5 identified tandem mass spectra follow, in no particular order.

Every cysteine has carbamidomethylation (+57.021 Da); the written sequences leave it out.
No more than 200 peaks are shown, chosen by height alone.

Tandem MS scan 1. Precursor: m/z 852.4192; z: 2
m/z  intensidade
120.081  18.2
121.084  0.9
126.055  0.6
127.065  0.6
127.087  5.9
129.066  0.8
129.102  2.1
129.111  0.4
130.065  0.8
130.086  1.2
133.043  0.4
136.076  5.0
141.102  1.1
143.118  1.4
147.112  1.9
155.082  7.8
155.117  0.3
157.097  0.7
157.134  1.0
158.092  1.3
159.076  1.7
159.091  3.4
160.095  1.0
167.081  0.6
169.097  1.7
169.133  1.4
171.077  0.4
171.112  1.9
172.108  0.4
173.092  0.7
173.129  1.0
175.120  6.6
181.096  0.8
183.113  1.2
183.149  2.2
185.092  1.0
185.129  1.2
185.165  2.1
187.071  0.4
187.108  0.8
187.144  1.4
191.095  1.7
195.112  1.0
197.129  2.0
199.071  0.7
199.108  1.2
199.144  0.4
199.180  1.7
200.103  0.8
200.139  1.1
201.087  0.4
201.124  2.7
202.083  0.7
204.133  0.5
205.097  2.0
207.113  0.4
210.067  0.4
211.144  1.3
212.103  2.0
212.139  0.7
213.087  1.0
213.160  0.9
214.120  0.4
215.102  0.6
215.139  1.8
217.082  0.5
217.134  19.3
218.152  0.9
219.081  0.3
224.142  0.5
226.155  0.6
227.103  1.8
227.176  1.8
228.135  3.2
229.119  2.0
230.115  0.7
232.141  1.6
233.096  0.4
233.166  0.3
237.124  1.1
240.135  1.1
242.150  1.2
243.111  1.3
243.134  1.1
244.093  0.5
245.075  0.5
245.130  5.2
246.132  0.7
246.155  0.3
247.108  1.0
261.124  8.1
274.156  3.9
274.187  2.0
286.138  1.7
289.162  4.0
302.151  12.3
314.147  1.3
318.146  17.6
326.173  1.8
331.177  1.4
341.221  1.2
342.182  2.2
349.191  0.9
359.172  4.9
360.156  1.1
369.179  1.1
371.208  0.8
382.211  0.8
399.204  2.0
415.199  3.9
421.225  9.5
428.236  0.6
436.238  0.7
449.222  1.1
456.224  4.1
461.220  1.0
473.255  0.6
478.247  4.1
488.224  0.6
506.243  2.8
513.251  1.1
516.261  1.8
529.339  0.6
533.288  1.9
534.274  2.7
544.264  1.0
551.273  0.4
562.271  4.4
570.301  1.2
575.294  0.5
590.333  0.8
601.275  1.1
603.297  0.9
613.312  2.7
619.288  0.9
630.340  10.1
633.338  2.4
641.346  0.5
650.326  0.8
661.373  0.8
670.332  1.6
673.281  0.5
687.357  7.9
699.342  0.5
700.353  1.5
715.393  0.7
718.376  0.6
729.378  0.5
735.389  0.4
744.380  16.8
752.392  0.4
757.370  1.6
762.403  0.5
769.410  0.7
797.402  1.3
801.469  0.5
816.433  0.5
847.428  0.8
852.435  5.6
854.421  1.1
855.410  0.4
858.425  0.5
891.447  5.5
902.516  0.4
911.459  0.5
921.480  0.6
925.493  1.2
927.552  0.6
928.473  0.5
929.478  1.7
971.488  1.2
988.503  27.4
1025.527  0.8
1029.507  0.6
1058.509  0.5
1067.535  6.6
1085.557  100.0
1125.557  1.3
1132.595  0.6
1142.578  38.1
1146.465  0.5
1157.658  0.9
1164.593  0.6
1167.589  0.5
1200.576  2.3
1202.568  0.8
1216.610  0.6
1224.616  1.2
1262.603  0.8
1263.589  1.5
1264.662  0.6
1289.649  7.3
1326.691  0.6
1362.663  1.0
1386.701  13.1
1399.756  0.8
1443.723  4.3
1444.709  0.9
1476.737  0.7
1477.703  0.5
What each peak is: 136.08 is imm(Y), 158.09 is y1-NH3, 159.09 is imm(W), 160.10 is imm(W) M+1, 175.12 is y1, 200.14 is a2, 228.14 is b2, 289.16 is y2, 544.26 is y4-H2O, 562.27 is y4, 1125.56 is b10-NH3, 1142.58 is b10, 1263.59 is y10
Suggested sequence: QVGRSSYVQHSWNR - 0.90
Molecular formula: C73H110N26O22 | Calculated mass: 1702.8288 Da

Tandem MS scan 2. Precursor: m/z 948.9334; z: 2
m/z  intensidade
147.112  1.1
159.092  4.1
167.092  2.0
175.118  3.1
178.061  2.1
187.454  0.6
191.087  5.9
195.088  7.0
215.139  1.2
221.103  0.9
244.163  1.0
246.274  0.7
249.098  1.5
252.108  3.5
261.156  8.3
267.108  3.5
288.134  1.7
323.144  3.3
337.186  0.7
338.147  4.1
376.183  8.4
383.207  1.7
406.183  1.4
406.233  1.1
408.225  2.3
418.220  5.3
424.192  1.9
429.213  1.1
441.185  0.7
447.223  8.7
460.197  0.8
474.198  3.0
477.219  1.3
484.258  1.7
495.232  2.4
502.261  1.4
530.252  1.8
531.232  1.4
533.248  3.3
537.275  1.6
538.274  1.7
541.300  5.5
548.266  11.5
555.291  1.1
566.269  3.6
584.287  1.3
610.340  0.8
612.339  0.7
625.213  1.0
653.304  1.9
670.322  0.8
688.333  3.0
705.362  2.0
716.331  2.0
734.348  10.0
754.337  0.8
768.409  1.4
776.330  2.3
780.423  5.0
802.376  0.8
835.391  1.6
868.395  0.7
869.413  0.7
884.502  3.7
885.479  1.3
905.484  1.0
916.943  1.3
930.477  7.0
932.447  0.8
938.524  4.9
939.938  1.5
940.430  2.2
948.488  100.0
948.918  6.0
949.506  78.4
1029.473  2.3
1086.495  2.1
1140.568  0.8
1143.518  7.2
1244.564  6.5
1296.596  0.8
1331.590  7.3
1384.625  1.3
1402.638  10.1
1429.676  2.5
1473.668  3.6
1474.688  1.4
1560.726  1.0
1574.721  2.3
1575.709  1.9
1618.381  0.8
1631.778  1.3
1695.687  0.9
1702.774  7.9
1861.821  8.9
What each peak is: 159.09 is imm(W), 167.09 is a2, 175.12 is y1, 195.09 is b2, 252.11 is b3, 323.14 is b4, 406.18 is b10^2, 418.22 is y3, 424.19 is b5, 477.22 is b6-H2O, 495.23 is b6, 533.25 is y4, 538.27 is a7, 548.27 is b7-H2O, 566.27 is b7, 653.30 is b8, 754.34 is b9, 776.33 is y7, 868.40 is b11, 939.94 is precursor-H2O^2, 940.43 is precursor-NH3^2, 1029.47 is y10, 1086.50 is y11, 1143.52 is y12, 1244.56 is y13, 1331.59 is y14, 1384.63 is y15-H2O, 1402.64 is y15, 1473.67 is y16, 1574.72 is y17, 1702.77 is y19
Suggested sequence: GHGATAASTGGPGVAGDDGWR - 0.99
Molecular formula: C78H117N27O29 | Calculated mass: 1895.8511 Da

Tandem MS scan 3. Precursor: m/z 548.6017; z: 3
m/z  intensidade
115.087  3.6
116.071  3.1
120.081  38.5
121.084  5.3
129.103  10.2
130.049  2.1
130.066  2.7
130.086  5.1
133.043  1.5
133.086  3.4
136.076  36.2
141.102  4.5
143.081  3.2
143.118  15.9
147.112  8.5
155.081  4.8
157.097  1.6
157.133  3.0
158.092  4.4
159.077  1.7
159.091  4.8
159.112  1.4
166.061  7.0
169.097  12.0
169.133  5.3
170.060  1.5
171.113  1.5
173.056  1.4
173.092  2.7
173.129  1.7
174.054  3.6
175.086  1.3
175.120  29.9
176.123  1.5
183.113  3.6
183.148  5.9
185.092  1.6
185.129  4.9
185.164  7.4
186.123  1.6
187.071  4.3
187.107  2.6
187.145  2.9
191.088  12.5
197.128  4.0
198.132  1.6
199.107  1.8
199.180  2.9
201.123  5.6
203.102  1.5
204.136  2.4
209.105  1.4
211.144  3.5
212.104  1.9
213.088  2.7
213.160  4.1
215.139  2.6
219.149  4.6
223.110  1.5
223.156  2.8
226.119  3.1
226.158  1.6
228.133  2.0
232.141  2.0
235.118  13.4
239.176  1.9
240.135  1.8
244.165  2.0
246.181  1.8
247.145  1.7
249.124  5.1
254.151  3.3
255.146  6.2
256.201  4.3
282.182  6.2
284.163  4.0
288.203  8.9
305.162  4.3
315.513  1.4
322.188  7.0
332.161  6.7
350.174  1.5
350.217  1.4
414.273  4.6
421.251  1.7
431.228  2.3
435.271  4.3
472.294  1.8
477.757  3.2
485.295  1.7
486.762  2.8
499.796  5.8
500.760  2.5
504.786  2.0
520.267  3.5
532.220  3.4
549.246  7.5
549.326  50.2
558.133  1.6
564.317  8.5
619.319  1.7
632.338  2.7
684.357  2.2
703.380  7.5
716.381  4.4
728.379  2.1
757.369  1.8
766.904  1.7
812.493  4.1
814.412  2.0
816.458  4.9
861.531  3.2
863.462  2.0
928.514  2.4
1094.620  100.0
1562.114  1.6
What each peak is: 120.08 is imm(F), 121.08 is imm(F) M+1, 136.08 is imm(Y), 158.09 is y1-NH3, 175.12 is y1, 176.12 is y1 M+1, 284.16 is b3-H2O, 305.16 is y2-NH3, 322.19 is y2, 435.27 is y3, 564.32 is y4, 814.41 is y6
Suggested sequence: STLQVGDESYEIFR - 0.90
Molecular formula: C72H110N18O26 | Calculated mass: 1642.7839 Da

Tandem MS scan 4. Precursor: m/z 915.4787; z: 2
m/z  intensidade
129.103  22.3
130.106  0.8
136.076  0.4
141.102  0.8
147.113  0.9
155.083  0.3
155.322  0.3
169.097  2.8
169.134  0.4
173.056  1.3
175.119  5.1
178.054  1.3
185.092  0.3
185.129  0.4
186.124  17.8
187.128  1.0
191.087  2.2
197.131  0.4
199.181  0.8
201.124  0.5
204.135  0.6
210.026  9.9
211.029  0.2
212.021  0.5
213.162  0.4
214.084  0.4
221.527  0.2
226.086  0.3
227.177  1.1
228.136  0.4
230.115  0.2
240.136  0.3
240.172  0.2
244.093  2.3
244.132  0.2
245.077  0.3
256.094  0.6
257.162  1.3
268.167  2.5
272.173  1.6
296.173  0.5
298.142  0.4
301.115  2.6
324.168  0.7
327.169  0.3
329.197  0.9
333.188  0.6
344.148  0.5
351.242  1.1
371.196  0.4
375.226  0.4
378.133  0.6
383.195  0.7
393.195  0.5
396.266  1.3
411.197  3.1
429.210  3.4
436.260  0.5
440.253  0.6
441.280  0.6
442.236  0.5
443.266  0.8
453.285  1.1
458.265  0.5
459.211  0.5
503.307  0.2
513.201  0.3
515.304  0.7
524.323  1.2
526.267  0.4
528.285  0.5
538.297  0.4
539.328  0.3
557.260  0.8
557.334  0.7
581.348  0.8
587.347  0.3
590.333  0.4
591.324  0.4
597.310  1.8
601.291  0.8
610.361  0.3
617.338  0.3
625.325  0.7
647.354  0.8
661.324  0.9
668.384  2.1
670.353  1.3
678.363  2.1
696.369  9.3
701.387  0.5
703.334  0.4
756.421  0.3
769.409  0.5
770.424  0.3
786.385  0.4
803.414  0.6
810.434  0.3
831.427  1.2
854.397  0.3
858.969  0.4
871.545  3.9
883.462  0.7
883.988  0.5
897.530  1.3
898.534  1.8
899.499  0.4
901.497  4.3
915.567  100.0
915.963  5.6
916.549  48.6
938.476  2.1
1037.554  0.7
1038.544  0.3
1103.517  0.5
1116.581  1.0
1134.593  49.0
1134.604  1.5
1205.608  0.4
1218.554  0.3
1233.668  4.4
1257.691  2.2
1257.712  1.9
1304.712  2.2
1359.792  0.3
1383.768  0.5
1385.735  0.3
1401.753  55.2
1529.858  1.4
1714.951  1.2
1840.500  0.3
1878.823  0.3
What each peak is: 136.08 is imm(Y), 141.10 is internal PA-CO, 169.10 is internal PA, 169.13 is internal VP-CO, 173.06 is b2, 175.12 is y1, 186.12 is internal GK, 187.13 is internal GK M+1, 197.13 is internal VP, 226.09 is b3-H2O, 228.14 is internal VGA, 244.09 is b3, 257.16 is internal AGK, 268.17 is internal PAV, 301.12 is b4, 333.19 is y3, 411.20 is b5-H2O, 429.21 is b5, 526.27 is b6, 590.33 is y6, 597.31 is b7, 617.34 is y13^2, 647.35 is y7, 678.36 is b8-H2O, 696.37 is b8, 701.39 is y15^2, 756.42 is y16-H2O^2, 938.48 is y10, 1037.55 is y11, 1116.58 is y12-H2O, 1134.59 is y12, 1233.67 is y13, 1304.71 is y14, 1383.77 is y15-H2O, 1401.75 is y15, 1529.86 is y16, 1714.95 is y19
Suggested sequence: DGAGKPAVPVGAYGSAVSAR - 0.99
Molecular formula: C79H128N24O26 | Calculated mass: 1828.9432 Da

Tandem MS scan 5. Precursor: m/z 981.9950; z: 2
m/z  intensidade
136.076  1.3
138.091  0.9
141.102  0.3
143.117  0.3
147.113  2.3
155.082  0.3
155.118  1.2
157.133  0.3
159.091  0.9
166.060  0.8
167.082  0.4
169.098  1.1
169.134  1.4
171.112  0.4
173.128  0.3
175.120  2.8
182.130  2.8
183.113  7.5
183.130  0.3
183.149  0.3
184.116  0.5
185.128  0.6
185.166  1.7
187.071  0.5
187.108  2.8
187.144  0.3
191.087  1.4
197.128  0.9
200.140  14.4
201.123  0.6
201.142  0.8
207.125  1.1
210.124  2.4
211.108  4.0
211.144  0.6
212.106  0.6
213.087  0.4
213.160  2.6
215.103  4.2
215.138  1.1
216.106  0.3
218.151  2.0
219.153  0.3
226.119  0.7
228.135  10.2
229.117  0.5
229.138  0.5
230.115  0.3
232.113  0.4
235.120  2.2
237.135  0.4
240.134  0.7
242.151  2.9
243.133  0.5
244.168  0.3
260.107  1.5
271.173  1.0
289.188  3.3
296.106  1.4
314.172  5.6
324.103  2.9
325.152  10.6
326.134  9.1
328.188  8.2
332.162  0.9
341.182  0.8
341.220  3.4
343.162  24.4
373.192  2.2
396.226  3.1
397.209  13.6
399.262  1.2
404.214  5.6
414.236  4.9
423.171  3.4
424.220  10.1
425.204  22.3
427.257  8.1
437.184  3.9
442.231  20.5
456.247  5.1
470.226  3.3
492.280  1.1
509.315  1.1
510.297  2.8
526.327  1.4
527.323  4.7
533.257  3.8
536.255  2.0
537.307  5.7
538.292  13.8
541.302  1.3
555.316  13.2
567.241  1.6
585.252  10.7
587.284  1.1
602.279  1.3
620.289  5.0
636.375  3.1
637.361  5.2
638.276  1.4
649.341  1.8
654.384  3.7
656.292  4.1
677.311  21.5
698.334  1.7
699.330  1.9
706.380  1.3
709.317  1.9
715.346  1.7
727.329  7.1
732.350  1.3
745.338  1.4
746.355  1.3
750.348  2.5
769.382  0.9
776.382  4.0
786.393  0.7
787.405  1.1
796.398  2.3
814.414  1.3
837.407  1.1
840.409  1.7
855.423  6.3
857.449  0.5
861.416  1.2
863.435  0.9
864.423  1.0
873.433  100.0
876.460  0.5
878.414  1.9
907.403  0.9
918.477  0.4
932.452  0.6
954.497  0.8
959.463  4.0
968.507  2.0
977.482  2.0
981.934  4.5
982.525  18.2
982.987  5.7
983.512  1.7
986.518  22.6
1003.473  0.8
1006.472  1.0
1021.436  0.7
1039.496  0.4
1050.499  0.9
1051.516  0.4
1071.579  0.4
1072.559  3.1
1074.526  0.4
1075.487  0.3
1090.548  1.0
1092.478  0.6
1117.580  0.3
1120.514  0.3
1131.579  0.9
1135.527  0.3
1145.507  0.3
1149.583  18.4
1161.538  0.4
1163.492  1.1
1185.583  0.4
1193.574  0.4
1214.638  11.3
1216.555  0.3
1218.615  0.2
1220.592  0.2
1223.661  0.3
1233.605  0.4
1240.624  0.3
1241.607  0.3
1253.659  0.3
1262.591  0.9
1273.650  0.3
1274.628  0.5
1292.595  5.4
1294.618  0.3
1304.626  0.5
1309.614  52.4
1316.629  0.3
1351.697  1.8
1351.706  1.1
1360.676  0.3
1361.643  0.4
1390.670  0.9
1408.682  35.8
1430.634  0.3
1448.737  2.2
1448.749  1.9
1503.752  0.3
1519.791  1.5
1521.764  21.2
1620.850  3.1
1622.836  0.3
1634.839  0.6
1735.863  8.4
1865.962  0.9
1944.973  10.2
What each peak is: 136.08 is imm(Y), 147.11 is y1, 169.13 is internal PV-CO, 183.15 is internal LP-CO, 185.17 is internal VL-CO, 187.07 is internal DA, 187.11 is internal VD-CO, 197.13 is internal PV, 200.14 is a2, 201.12 is y2-NH3, 201.14 is a2 M+1, 210.12 is b2-H2O, 211.11 is b2-NH3, 211.14 is internal LP, 213.16 is internal VL, 215.10 is internal VD, 216.11 is internal VD M+1, 218.15 is y2, 219.15 is y2 M+1, 228.14 is b2, 229.14 is b2 M+1, 232.11 is internal VC-CO, 260.11 is internal VC, 289.19 is y3, 296.11 is internal CY-CO, 314.17 is internal VDV, 324.10 is internal CY, 325.15 is b3-H2O, 326.13 is b3-NH3, 328.19 is internal DVL, 341.18 is internal PVGS, 343.16 is b3, 373.19 is internal LVC, 404.21 is y4, 414.24 is a4, 423.17 is internal VCY, 424.22 is b4-H2O, 425.20 is b4-NH3, 427.26 is internal VDVL, 437.18 is internal CYL, 442.23 is b4, 470.23 is internal PVGSE, 527.32 is a5, 533.26 is y5, 536.26 is internal LVCY, 537.31 is b5-H2O, 538.29 is b5-NH3, 555.32 is b5, 585.25 is internal PVGSED, 602.28 is y6-H2O, 620.29 is y6, 636.38 is b6-H2O, 637.36 is b6-NH3, 654.38 is b6, 677.31 is y7, 776.38 is y8, 796.40 is b7-H2O, 814.41 is b7, 855.42 is y9-H2O, 873.43 is y9, 959.46 is b8-H2O, 968.51 is y10-H2O, 977.48 is b8, 986.52 is y10, 1072.56 is b9-H2O, 1131.58 is y11-H2O, 1149.58 is y11, 1292.60 is y12-NH3, 1309.61 is y12, 1390.67 is y13-H2O, 1408.68 is y13, 1503.75 is y14-H2O, 1521.76 is y14, 1735.86 is y16
Suggested sequence: QVDVLVCYLPVGSEDAAK - 0.99
Molecular formula: C86H139N21O29S | Calculated mass: 1961.9768 Da

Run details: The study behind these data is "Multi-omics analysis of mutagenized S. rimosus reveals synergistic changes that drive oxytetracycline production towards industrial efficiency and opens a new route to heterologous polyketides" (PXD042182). Sample origin: Streptomyces rimosus subsp. rimosus. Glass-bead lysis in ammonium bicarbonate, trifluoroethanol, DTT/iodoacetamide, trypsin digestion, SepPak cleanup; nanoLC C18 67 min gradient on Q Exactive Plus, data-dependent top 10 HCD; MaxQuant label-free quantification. The enzyme used for digestion was trypsin. Fragments with a clear isotope pattern were recalculated as singly charged ions.